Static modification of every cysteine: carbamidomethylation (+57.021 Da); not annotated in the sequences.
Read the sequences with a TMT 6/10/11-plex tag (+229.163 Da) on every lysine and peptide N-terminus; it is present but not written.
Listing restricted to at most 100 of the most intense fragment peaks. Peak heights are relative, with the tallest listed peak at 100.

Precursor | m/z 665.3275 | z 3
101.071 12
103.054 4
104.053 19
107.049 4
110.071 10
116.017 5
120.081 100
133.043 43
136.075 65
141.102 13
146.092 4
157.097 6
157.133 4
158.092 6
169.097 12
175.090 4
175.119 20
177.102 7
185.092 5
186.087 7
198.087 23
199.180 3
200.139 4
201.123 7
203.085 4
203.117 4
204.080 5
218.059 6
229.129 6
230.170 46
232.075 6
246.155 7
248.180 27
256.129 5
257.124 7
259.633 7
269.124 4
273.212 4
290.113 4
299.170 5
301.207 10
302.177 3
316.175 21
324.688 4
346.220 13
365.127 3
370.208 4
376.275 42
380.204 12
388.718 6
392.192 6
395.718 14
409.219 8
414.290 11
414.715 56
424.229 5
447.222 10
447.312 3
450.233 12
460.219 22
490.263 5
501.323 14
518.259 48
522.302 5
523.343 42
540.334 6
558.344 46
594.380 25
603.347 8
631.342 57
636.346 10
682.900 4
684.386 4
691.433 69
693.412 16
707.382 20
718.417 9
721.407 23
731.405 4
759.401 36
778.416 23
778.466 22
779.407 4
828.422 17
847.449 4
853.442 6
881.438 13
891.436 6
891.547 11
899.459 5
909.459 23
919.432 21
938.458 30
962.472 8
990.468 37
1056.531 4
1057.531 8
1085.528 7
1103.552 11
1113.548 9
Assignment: ALSGYCGFMAANLYAR (prob. 90%)
Mass error: -7.3 ppm | Bonds covered: 15 of 15 | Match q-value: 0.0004 | Protein: Coatomer subunit beta (Copb1, Q9JIF7) | Location: 883-898 | Observed mass: 1992.961 Da | Stretches of unproven order: none
Explained peaks: y(1) +R at 175.119, y(2) +A at 246.155, y(3) +Y at 409.219, y(4) +L at 522.302, y(5) +N at 636.346, y(6) +A at 707.382, y(7) +A at 778.416, y(8) +M at 909.459, y(9) +F at 1056.531, y(10) +G at 1113.548, b(1) +A at 301.207, b(2) +L at 414.290, b(3) +S at 501.323, b(4) +G at 558.344, b(5) +Y at 721.407, b(6) +C at 881.438, b(7) +G at 938.458, b(8) +F at 1085.528, y(1)-NH3 at 158.092, y(2)-NH3 at 229.129, y(3)-NH3 at 392.192, b(4)-H2O at 540.334, a(1) at 273.212, a(5) at 693.412, a(6) at 853.442, a(8) at 1057.531, internal-AAN at 257.124, internal-ANL at 299.170, internal-CGF at 365.127, internal-AANL at 370.208, immonium M at 104.053, immonium F at 120.081, immonium C(cam) at 133.043, immonium Y at 136.075, cleaved tag at 230.170
Probably mixed in: GCALQCAILSPAFK [z=3] - y(1) at 376.275, b(2) at 447.222, b(3) at 518.259, y(2) at 523.343, y(3) at 594.380, b(4) at 631.342, y(4) at 691.433, b(5) at 759.401, y(5) at 778.466, y(6) at 891.547, b(6) at 919.432, b(7) at 990.468, b(8) at 1103.552

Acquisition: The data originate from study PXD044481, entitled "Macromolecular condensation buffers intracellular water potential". The material is from Mus musculus. Conditions of this sample: material: primary lung fibroblasts; tmt channels: control, hypoosmotic, hyperosmotic, low temperature, high temperature (duplicates) mixed in one run. Protein digestion was performed with trypsin. Fragmentation: HCD; instrument: Q Exactive.